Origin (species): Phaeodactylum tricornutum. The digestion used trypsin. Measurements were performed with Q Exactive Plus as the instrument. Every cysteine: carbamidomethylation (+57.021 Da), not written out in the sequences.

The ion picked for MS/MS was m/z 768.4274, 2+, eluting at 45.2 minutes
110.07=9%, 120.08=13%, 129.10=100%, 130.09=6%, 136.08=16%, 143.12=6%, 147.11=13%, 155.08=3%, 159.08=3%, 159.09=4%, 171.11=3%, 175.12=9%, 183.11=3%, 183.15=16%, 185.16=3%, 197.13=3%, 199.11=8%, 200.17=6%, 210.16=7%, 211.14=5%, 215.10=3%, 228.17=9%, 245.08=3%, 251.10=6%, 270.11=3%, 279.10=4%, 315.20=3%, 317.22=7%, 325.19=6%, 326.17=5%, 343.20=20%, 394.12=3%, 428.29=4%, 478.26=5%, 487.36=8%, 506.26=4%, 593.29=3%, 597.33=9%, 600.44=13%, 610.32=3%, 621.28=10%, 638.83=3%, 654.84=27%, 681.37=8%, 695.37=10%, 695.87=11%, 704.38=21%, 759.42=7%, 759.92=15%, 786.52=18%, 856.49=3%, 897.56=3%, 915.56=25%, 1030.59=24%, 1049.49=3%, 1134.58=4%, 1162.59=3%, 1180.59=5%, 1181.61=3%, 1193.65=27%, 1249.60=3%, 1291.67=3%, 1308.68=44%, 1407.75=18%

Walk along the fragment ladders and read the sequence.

The precursor at m/z 768.4274, charge 2+, has a neutral mass of 1534.840 Da.

The y ions, taken from the C-terminus, build up from water plus a proton (19.018):
y1 147.11: +128.09 = K
y3 317.22: +170.11 = perhaps A + V, or G + L/I (order unknown)
y4 487.36: +170.14 = K(+42.05)
y5 600.44: +113.08 = L/I
y6 786.52: +186.08 = W
y7 915.56: +129.04 = E
y8 1030.59: +115.03 = D
y9 1193.65: +163.06 = Y
y10 1308.68: +115.03 = D
y11 1407.75: +99.07 = V
Difference between MH+ and the last y ion: 128.10 = K

b ladder as read from the N-terminus, with a proton (1.007) as the base:
b2 228.17: +227.16 = perhaps K + V (order unknown)
b3 343.20: +115.03 = D
b4 506.26: +163.06 = Y
b5 621.28: +115.02 = D
b 1049.49: +428.21 = a stretch of undetermined residues

What the steps support is KVDYDEWLK[Trimethyl]<170.11>K; they leave the rest open. L stands for leucine or isoleucine, which have the same mass.

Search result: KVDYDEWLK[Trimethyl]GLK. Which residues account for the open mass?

170.11: GL, 170.106 by calculation
Calculated mass 1534.840 Da; observed 1534.840 Da.

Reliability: 90%
Matched peaks:
129.10  y1-H2O
130.09  y1-NH3
136.08  immonium Y
143.12  int. GL-CO
147.11  y1
159.09  immonium W
171.11  int. GL
200.17  a2
210.16  b2-H2O
211.14  b2-NH3
215.10  int. VD
228.17  b2
245.08  int. DE
251.10  int. DY-CO
279.10  int. DY
315.20  a3
317.22  y3
325.19  b3-H2O
326.17  b3-NH3
343.20  b3
394.12  int. DYD
478.26  a4
487.36  y4
506.26  b4
593.29  a5
597.33  y9++
600.44  y5
610.32  b9++
621.28  b5
638.83  b10++
654.84  y10++
695.37  b11++
695.87  b11++ 13C
704.38  y11++
759.42  precursor-H2O++
759.92  precursor-NH3++
786.52  y6
897.56  y7-H2O
915.56  y7
1030.59  y8
1049.49  b8
1193.65  y9
1308.68  y10
1407.75  y11